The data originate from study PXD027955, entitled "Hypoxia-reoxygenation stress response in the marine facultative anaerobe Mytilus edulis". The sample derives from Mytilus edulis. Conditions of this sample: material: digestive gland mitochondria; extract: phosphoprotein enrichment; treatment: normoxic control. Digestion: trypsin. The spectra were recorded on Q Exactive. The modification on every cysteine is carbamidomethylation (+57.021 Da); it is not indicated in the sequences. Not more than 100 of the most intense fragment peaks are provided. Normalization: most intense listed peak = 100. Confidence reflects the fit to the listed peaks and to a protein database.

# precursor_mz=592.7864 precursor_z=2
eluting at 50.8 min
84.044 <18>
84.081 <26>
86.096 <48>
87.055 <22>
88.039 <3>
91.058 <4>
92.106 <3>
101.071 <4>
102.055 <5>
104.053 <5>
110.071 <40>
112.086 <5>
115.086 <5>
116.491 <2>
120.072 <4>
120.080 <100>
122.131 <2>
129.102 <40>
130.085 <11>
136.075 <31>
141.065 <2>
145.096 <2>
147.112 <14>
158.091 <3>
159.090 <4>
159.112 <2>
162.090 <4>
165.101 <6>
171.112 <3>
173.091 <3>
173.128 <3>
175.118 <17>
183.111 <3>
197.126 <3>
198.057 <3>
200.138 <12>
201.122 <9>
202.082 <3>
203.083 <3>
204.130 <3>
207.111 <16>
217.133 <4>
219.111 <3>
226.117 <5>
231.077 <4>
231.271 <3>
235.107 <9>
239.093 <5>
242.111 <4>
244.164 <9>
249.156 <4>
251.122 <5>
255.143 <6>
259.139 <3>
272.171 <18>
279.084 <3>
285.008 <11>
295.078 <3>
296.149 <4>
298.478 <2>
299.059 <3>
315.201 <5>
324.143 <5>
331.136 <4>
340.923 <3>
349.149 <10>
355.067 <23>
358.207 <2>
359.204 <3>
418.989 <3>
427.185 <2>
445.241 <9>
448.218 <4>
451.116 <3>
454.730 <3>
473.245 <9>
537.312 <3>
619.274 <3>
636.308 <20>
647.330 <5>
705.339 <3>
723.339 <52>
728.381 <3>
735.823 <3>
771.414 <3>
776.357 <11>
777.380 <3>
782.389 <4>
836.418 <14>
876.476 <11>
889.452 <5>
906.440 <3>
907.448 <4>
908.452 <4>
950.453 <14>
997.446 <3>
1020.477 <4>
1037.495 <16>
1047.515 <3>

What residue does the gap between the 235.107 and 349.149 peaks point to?
The gap equals 114.042 and corresponds to asparagine (N), which has a residue mass of 114.043.

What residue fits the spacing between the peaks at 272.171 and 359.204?
With a residue mass of 87.032, serine (S) matches the gap of 87.033.

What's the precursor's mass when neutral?
Taking the proton mass 1.00728 off the m/z and then multiplying by 2 gives 1183.558 Da.

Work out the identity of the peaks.
Imm-L/I (86.096); Imm-N (87.055); Imm-R-NH3 (112.086); Imm-F (120.080); Imm-Y (136.075); y1-NH3 (158.091); int LS-CO (173.128); y1 (175.118); int LS-H2O (183.111); int LS (201.122); int SN (202.082); a2 (207.111); b2 (235.107); y2-NH3 (255.143); y2 (272.171); b3-H2O (331.136); b3 (349.149); y3 (359.204); y4 (473.245); y5 (636.308); y6 (723.339); y7 (836.418); y9-NH3 (1020.477); y9 (1037.495)

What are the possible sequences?
FSNLSYNSPR - confident

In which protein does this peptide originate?
G-protein coupled receptors family 1 profile domain-containing protein (MEDL_5214, A0A8S3Q1Q7), residues 291 to 300.

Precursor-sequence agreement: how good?
By calculation the m/z is 592.7884, which means an error of -3.3 ppm.